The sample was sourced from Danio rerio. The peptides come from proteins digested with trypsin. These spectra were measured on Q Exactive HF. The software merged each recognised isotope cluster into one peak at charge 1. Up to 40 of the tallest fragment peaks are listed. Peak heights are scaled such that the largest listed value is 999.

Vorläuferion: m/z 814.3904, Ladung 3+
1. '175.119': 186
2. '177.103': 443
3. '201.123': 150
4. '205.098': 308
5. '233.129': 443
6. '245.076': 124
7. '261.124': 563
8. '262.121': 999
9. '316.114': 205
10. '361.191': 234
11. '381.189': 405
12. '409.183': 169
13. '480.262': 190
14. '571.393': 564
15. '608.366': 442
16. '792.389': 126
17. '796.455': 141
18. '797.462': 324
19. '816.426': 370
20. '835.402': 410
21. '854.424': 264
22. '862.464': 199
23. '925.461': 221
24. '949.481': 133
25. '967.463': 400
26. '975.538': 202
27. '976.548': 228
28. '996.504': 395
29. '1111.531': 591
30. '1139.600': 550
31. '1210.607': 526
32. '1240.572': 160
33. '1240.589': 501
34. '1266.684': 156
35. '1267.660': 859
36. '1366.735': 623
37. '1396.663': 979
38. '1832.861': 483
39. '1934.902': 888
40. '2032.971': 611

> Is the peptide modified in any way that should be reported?
No modification to report.

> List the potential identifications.
GFGFVTYSSVGEVDAAMDARPHK, very high

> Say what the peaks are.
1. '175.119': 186 unassigned
2. '177.103': 443 a2
3. '201.123': 150 VT internal
4. '205.098': 308 b2
5. '233.129': 443 unassigned
6. '245.076': 124 unassigned
7. '261.124': 563 unassigned
8. '262.121': 999 b3
9. '316.114': 205 unassigned
10. '361.191': 234 unassigned
11. '381.189': 405 unassigned
12. '409.183': 169 b4
13. '480.262': 190 unassigned
14. '571.393': 564 unassigned
15. '608.366': 442 y5
16. '792.389': 126 unassigned
17. '796.455': 141 unassigned
18. '797.462': 324 unassigned
19. '816.426': 370 unassigned
20. '835.402': 410 y16++
21. '854.424': 264 y7
22. '862.464': 199 unassigned
23. '925.461': 221 y8
24. '949.481': 133 unassigned
25. '967.463': 400 y18++
26. '975.538': 202 unassigned
27. '976.548': 228 unassigned
28. '996.504': 395 y9
29. '1111.531': 591 y10
30. '1139.600': 550 unassigned
31. '1210.607': 526 y11
32. '1240.572': 160 unassigned
33. '1240.589': 501 unassigned
34. '1266.684': 156 unassigned
35. '1267.660': 859 unassigned
36. '1366.735': 623 unassigned
37. '1396.663': 979 y13
38. '1832.861': 483 y17
39. '1934.902': 888 unassigned
40. '2032.971': 611 y19

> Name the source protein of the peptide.
Heterogeneous nuclear ribonucleoprotein A1a isoform X1 (hnrnpa1a, A0A8M9QHJ0), residues 80 to 102.

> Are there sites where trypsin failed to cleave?
No site was missed.